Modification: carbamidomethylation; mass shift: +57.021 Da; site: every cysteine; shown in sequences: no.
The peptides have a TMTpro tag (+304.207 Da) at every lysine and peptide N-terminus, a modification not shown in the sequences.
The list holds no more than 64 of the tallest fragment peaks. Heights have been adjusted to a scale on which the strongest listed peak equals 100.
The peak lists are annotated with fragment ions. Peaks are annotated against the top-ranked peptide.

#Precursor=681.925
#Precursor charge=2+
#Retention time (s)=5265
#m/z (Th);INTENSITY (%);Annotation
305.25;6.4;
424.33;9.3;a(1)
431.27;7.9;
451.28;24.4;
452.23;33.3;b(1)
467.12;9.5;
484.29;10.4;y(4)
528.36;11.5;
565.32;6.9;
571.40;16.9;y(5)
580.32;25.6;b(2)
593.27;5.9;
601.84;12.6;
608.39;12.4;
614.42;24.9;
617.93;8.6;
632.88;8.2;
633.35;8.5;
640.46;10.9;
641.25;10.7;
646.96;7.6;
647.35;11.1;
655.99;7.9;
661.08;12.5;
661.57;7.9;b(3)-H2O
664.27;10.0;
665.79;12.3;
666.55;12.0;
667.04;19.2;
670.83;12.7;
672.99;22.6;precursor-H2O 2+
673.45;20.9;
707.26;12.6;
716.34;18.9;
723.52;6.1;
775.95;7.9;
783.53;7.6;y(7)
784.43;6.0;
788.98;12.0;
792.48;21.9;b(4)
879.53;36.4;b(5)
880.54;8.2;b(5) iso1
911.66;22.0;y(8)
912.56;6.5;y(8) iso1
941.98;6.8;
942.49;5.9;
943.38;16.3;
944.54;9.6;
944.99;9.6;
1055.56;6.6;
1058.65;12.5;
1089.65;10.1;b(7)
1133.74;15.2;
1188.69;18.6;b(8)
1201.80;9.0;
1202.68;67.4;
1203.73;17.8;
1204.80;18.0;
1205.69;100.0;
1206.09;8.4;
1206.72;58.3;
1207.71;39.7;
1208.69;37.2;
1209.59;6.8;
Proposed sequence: FQVLSPLVR
Certainty: near certain
Other possibilities: none found
Mods: only the fixed ones
Monoisotopic mass: 1361.8356 Da
Backbone bonds with an ion: 6 of 8
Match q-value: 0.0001
Protein match: UvrABC system protein A (uvrA, A0A291Q5X3)
Location: 149-157
Protein's organism: Streptomyces formicae
Measured neutral mass: 1361.835 Da
Order not fixed by the main ion series: V3-L4, P6-L7

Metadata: Sample origin: Streptomyces formicae. Sample details: material: whole-cell biomass; medium: SFM agar; time: 5 days growth. Cleavage enzyme: trypsin. The peptide ions were fragmented by CID; the mass spectrometer was Orbitrap Eclipse. Low-resolution MS/MS; allow 0.5 m/z on fragment masses.